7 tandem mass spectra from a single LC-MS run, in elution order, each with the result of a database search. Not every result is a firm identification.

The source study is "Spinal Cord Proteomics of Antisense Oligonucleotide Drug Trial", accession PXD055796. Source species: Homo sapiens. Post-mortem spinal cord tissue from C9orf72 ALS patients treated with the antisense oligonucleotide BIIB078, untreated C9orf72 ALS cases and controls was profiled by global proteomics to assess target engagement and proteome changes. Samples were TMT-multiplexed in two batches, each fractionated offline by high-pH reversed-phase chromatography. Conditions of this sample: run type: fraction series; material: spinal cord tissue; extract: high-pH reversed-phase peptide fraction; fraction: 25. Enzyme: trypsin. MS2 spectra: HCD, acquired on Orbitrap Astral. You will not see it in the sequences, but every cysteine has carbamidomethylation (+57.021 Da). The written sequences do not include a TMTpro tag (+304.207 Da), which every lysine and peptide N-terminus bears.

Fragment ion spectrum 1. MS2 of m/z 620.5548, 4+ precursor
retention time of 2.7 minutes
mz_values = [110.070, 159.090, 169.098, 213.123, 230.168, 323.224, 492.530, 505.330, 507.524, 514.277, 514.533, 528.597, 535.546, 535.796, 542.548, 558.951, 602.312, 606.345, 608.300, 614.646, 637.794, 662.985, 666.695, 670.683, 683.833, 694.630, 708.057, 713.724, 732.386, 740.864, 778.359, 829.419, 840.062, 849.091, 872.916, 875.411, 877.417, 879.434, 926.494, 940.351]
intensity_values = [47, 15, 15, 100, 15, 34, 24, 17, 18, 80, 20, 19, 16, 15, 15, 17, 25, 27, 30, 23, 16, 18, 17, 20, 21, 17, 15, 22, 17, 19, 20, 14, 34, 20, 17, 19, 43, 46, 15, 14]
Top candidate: TEAASDPQHPAASEGAAAAAASPP [possible]
Ions assigned: 213.123 (y2), 110.070 (immonium H), 879.434 (b6), 877.417 (b15++), 606.345 (b3), 740.864 (b12++)

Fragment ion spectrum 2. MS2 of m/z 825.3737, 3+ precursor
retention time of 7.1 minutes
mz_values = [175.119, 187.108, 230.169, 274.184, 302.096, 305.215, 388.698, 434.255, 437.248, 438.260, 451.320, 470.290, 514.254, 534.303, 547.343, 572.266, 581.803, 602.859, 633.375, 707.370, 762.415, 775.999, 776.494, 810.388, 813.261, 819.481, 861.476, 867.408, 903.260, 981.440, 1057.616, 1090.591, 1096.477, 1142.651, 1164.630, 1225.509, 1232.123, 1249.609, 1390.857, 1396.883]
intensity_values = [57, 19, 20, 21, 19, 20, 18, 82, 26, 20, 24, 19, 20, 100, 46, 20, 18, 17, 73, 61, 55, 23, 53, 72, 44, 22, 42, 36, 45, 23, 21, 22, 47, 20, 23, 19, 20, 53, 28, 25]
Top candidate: ELCCNDESGEDVEVPYVR [confident]
Ions assigned: 534.303 (y4), 434.255 (b1), 633.375 (y5), 707.370 (b3), 175.119 (y1), 762.415 (y6), 1249.609 (y11), 1096.477 (b6), 547.343 (b2), 861.476 (y7), 867.408 (b4), 437.248 (y3), 981.440 (b5), 274.184 (y2), 305.215 (cleaved tag), 1225.509 (b7), 302.096 (internal GED)

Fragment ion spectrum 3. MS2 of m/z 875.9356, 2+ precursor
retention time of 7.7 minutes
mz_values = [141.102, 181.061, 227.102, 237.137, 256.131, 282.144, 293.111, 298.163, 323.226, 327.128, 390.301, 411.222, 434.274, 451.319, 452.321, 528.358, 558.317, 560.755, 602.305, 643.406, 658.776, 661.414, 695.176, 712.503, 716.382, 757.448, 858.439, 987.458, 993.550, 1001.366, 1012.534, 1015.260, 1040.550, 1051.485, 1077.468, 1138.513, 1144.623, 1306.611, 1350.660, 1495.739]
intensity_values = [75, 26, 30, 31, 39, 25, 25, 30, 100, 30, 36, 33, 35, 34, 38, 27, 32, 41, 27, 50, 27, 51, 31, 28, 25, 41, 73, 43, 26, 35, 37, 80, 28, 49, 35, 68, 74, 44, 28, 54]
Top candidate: GSAADSEESPAIEAI [possible]
Ions assigned: 1138.513 (b9), 1051.485 (b8), 1306.611 (b11)

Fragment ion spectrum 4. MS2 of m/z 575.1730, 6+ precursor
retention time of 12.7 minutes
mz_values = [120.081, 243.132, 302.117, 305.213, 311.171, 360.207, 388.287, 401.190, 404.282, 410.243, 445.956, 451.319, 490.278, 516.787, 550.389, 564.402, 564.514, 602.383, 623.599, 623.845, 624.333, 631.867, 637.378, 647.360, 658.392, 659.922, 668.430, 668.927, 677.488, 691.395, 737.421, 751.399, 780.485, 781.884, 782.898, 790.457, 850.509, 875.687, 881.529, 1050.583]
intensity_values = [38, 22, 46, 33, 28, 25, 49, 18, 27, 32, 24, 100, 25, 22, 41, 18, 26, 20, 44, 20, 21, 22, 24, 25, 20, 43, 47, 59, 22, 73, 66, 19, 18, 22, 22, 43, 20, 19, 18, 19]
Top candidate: VETGVLKP(ox)GMVVTFAPVNVTTEVK with an M+2 precursor [possible]; or VETGVLKPGM(ox)VVTFAPVNVTTEVK with an M+2 precursor [unlikely]
Positional isomers that this scan does not fully resolve.
Ions assigned, taking the likeliest candidate: 451.319 (y1), 691.395 (b4), 668.927 (b7++ isotope), 668.430 (b7++), 302.117 (internal P(ox)GM), 790.457 (b5), 659.922 (b7-NH3++), 550.389 (y2), 120.081 (immonium F), 305.213 (cleaved tag), 410.243 (internal PVNV), 311.171 (internal PVN), 404.282 (b1), 637.378 (y9-NH3++), 780.485 (y4), 881.529 (y5)

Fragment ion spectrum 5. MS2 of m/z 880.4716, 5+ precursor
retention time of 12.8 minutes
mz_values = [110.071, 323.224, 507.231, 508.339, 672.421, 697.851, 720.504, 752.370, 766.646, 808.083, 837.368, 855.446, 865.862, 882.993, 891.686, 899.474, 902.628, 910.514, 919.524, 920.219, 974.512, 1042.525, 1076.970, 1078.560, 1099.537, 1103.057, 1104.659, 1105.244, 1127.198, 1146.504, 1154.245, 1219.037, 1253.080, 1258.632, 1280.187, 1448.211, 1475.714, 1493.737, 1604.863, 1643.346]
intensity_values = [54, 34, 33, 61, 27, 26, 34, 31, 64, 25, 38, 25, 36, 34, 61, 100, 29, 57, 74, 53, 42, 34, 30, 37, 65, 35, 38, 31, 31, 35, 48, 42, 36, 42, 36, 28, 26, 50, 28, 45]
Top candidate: FQM(ox)QVLPQCGHAVHEDAPDKVAEAVATFLIRHR with an M+3 precursor [unlikely]; or GTITLELLKHNEAYTWTN(deam)PTCCVHNVIIGK with an M+2 precursor [unlikely]; or GTITLELLKHN(deam)EAYTWTNPTCCVHNVIIGK with an M+2 precursor [unlikely]
Ions assigned, taking the likeliest candidate: 1099.537 (b16++), 110.071 (immonium H), 1448.211 (b20-H2O++), 855.446 (b4)

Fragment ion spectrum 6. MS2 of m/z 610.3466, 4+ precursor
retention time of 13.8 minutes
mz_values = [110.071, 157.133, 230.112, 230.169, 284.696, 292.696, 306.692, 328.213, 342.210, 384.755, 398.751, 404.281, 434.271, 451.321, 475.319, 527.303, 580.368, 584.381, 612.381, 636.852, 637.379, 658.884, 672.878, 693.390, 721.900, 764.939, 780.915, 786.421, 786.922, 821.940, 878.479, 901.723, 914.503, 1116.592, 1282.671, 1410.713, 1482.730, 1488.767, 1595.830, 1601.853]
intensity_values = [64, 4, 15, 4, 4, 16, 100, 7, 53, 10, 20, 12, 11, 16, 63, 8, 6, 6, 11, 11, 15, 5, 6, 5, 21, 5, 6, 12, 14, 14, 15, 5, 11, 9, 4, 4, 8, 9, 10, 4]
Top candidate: no confident match

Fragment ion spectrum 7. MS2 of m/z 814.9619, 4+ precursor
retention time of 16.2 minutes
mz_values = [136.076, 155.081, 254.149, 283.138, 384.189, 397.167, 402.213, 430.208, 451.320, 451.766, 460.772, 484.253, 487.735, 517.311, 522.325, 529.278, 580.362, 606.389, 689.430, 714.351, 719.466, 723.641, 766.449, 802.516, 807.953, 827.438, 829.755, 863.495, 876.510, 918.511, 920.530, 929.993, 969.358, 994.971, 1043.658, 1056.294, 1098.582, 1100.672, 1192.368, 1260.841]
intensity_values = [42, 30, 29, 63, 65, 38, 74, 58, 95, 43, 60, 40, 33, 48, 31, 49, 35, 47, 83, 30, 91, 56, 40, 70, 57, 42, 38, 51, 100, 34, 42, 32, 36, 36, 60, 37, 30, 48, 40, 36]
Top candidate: STLINSLFLTDLYPERVIPGAAEK with an M+1 precursor [likely]; or STLIN(deam)SLFLTDLYPERVIPGAAEK [unlikely]
Either deamidation, or the instrument picked a heavier isotope.
Ions assigned, taking the likeliest candidate: 876.510 (y6), 451.320 (y1), 719.466 (b4), 606.389 (b3), 920.530 (b6), 136.076 (immonium Y), 580.362 (y2)